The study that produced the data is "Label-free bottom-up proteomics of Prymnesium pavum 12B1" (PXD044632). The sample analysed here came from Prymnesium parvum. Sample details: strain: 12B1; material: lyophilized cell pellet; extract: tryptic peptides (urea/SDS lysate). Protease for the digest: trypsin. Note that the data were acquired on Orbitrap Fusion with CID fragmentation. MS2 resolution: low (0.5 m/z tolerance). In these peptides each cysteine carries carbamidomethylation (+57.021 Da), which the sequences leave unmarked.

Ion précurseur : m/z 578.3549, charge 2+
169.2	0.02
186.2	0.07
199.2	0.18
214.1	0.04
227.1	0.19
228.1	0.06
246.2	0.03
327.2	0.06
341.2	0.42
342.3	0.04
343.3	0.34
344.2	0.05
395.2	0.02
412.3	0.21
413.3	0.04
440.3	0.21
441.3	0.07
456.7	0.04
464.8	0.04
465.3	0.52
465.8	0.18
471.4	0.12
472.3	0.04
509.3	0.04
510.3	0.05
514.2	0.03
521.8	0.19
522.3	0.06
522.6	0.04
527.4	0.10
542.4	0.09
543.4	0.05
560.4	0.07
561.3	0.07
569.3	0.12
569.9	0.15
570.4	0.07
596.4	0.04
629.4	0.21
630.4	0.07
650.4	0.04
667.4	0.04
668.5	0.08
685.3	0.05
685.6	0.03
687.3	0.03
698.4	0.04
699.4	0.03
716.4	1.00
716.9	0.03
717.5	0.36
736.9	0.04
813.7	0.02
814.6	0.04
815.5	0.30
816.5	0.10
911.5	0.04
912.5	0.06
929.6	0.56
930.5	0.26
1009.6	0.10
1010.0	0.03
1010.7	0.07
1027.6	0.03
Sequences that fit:
1. ILNVSSAKPVK	firm, 99%
Formula: C52H94N14O15; Matched intensity: 74%; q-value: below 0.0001; Protein match: Pyruvate kinase (AB1Y20_000413, A0AB34K904); Species: Prymnesium parvum
Interpreted peaks:
716.4 → y(7)
929.6 → y(9)
465.3 → y(9)++
341.2 → b(3)
343.3 → y(3)
815.5 → y(8)
930.5 → y(9) M+1
440.3 → b(4)
629.4 → y(6)
412.3 → a(4)
227.1 → b(2)
521.8 → y(10)++
199.2 → a(2)
471.4 → y(4)
569.3 → parent-H2O++
527.4 → b(5)
1009.6 → b(10)
816.5 → y(8) M+1
542.4 → y(5)
668.5 → b(7)-NH3
630.4 → y(6) M+1
441.3 → b(4) M+1
912.5 → y(9)-NH3
510.3 → b(5)-NH3
698.4 → y(7)-H2O
509.3 → b(5)-H2O
472.3 → y(4) M+1
667.4 → b(7)-H2O
911.5 → y(9)-H2O
596.4 → b(6)-H2O
246.2 → y(2)